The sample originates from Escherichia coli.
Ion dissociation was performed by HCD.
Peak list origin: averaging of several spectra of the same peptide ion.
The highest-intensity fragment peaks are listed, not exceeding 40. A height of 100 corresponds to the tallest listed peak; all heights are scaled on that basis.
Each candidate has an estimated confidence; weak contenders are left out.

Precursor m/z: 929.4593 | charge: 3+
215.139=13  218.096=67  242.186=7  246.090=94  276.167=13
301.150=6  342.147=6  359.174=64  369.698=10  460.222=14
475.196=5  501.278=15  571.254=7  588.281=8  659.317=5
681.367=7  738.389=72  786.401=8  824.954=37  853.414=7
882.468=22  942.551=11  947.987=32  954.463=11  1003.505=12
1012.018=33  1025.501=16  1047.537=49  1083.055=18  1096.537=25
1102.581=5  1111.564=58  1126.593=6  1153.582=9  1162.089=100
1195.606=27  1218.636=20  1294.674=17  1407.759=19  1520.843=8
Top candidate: NMITGAAQMDGAILVVAATDGPM[Carbamidomethyl]PQTR
Match confidence: low
Other candidates: NMITGAAQM[Carbamidomethyl]DGAILVVAATDGPMPQTR [very low]; NMITGAAQMDGAILVVAATD[Carbamidomethyl]GPMPQTR [very low]; NMITGAAQMD[Carbamidomethyl]GAILVVAATDGPMPQTR [very low]
Same sequence; the site is what is uncertain.
Interpreted peaks (top candidate):
y2 +TR: 276.167
y4 +PQ: 501.278
b2 +NM: 246.090
b3 +I: 359.174
b4 +T: 460.222
b6 +GA: 588.281
b7 +A: 659.317
b3-NH3: 342.147
b6-NH3: 571.254
a2: 218.096
internal TGAA: 301.150